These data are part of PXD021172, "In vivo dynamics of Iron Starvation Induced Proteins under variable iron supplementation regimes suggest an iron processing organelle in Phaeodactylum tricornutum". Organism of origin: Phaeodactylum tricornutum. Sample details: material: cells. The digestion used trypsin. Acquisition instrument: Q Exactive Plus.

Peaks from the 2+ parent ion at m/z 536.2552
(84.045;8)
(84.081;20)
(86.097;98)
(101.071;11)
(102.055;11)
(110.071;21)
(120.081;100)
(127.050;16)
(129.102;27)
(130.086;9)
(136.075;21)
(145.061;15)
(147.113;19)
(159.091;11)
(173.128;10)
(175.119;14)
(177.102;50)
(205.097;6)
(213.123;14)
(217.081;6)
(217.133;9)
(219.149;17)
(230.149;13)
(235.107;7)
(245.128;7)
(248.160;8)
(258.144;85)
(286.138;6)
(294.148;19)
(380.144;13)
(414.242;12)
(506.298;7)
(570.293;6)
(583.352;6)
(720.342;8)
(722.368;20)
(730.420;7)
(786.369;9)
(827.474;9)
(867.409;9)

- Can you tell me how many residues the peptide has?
  Number of residues: 9.

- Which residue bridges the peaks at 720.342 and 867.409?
  Gap: 147.067 | Match: phenylalanine (F) | Residue mass: 147.068

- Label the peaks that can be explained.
  147.11 [y_1], 248.16 [y_2], 720.34 [y_6], 867.41 [y_7], 205.10 [b_2], 129.10 [y_1-H2O], 130.09 [y_1-NH3], 230.15 [y_2-H2O], 177.10 [a_2], 84.05 [E-H2O immonium], 84.08 [K-NH3 immonium], 86.10 [L/I immonium], 102.06 [E immonium], 120.08 [F immonium]

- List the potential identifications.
  GFFDDELTK
Estimated probability: 0.98

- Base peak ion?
  m/z 120.081 is F immonium: the immonium ion of phenylalanine.

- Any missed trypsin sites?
  Count: 0.

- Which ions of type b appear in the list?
  b2.

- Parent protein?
  Fe2OG dioxygenase domain-containing protein (PHATR_44178, B5Y5L3), residues 82 to 90.